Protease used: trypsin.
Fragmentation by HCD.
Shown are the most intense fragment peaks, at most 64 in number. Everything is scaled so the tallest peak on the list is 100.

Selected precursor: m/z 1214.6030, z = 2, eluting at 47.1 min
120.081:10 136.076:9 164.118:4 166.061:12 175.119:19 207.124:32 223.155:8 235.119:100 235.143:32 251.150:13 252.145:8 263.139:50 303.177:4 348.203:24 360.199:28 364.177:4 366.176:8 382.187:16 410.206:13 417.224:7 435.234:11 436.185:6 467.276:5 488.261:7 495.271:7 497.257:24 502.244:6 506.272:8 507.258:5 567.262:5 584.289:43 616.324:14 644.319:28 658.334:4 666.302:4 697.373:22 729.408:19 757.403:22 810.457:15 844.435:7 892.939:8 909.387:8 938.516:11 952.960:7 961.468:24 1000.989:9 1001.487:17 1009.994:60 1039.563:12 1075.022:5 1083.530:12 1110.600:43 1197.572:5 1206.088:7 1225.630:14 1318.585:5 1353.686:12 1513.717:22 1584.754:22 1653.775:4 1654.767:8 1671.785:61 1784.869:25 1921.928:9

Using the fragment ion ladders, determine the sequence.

Precursor m/z 1214.6030, charge 2+, neutral mass 2427.191 Da.

y series, C-terminal end first, starting from the mass of water plus a proton (19.018):
y1 175.119: +156.101 = R
y2 303.177: +128.058 = Q
y3 360.199: +57.022 = G
y4 497.257: +137.058 = H
y5 584.289: +87.032 = S
y6 697.373: +113.084 = L/I
y7 810.457: +113.084 = L/I
y8 938.516: +128.059 = Q
y9 1039.563: +101.047 = T
y10 1110.600: +71.037 = A
y11 1225.630: +115.030 = D
y12 1353.686: +128.056 = Q
y13 1513.717: +160.031 = C(+57.02)
y14 1584.754: +71.037 = A
y15 1671.785: +87.031 = S
y16 1784.869: +113.084 = L/I
y17 1921.928: +137.059 = H
Beyond the last y ion, up to the whole peptide (MH+): 506.27 = a gap, left open

For the b series, read from the N-terminus and start from a proton (1.007):
b2 263.139: +262.132 = a gap that fits V + Y (order open)
b3 410.206: +147.067 = F
b4 507.258: +97.052 = P
b5 644.319: +137.061 = H
b6 757.403: +113.084 = L/I
b7 844.435: +87.032 = S
b ion 1318.585: +474.150 = a gap, left open

Putting the steps together: <262.132>FPHLSAC[Carbamidomethyl]QDATQLLSHGQR. This is not a full sequence. Read L as L or I.

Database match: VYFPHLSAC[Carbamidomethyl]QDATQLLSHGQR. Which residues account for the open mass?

262.132 Da is VY, whose residues add up to 262.132.
Whole peptide: calculated 2427.175 Da, measured 2427.191.

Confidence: 0.99
Marked peaks:
ion	m/z
imm(F)	120.081
imm(Y)	136.076
y1	175.119
int. PH-28	207.124
int. HL-28	223.155
int. PH	235.119
a2	235.143
int. HL	251.150
b2	263.139
y2	303.177
int. PHL	348.203
y3	360.199
int. FPH	382.187
b3	410.206
int. PHLS	435.234
int. FPHL	495.271
y4	497.257
int. PHLSA	506.272
b4	507.258
y5-17	567.262
y5	584.289
a5	616.324
b5	644.319
int. PHLSAC[Carbamidomethyl]	666.302
y6	697.373
a6	729.408
b6	757.403
y7	810.457
b7	844.435
y16^2+	892.939
y8	938.516
y17-17^2+	952.960
y17^2+	961.468
y18-18^2+	1000.989
y18-17^2+	1001.487
y18^2+	1009.994
y9	1039.563
y19-17^2+	1075.022
y19^2+	1083.530
y10	1110.600
prec-17^2+	1206.088
y11	1225.630
b11	1318.585
y12	1353.686
y13	1513.717
y14	1584.754
y15-18	1653.775
y15-17	1654.767
y15	1671.785
y16	1784.869
y17	1921.928